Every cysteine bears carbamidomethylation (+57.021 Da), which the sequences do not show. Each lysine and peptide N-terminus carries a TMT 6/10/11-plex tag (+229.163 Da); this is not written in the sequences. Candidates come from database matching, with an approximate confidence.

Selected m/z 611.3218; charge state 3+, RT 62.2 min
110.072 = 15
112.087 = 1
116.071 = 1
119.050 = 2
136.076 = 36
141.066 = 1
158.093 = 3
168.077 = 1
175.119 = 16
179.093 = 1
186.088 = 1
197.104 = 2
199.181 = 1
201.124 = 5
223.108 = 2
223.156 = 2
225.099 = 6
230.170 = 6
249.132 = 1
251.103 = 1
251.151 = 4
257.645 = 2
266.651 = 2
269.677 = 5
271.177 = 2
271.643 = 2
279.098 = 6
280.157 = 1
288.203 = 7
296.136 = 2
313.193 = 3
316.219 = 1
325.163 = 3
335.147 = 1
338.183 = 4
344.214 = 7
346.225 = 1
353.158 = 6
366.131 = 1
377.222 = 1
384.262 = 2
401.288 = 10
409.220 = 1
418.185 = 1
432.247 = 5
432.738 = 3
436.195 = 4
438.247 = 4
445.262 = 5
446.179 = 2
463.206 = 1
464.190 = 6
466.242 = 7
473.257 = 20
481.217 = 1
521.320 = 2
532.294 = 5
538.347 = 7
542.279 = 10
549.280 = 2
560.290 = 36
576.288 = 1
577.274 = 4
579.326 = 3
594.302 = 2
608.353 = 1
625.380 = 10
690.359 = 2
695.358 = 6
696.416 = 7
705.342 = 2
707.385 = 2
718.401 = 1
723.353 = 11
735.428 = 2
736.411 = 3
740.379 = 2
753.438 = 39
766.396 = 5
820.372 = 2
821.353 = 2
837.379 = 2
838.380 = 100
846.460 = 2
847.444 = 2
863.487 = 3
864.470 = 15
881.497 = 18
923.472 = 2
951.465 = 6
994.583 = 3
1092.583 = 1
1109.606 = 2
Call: NESYDIQGASHLLR
Assignment confidence: confident
Mods: only the fixed ones; Elemental formula: C76[13C]4H127N22[15N]O26; Bond coverage: 13 of 13; Protein's organism: Drosophila melanogaster; Neutral mass: 1830.944 Da; Order not shown by the fragments: none
Peak annotations: 110.072 = H immonium; 112.087 = R-NH3 immonium; 136.076 = Y immonium; 158.093 = y1-NH3+; 175.119 = y1+; 186.088 = internal QG; 197.104 = internal SH-CO; 223.108 = internal SY-CO; 223.156 = internal HL-CO; 225.099 = internal SH; 230.170 = whole tag; 251.103 = internal SY; 251.151 = internal HL; 269.677 = y4++; 271.177 = y2-NH3+; 279.098 = internal YD; 288.203 = y2+; 296.136 = internal ASH; 313.193 = y5++; 316.219 = a1+; 338.183 = internal SHL; 344.214 = b1+; 353.158 = internal GASH; 366.131 = internal SYD; 377.222 = y7++; 384.262 = y3-NH3+; 401.288 = y3+; 409.220 = internal ASHL; 432.247 = y8-H2O++; 432.738 = y8-NH3++; 445.262 = a2+; 473.257 = b2+; 521.320 = y4-NH3+; 532.294 = a3+; 538.347 = y4+; 542.279 = b3-H2O+; 560.290 = b3+; 608.353 = y5-NH3+; 625.380 = y5+; 695.358 = a4+; 696.416 = y6+; 705.342 = b4-H2O+; 723.353 = b4+; 735.428 = y7-H2O+; 736.411 = y7-NH3+; 753.438 = y7+; 820.372 = b5-H2O+; 821.353 = b5-NH3+; 838.380 = b5+; 863.487 = y8-H2O+; 864.470 = y8-NH3+; 881.497 = y8+; 923.472 = a6+; 951.465 = b6+; 994.583 = y9+; 1092.583 = y10-NH3+; 1109.606 = y10+

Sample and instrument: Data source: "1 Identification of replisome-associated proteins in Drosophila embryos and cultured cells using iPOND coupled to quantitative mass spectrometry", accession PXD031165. This sample is of Drosophila melanogaster origin. Sample conditions: extract: iPOND streptavidin pull-down of EdU-labelled nascent chromatin; multiplexed conditions: EdU pulse and thymidine chase replicates. Proteolysis was carried out with trypsin. Ion dissociation was performed by HCD.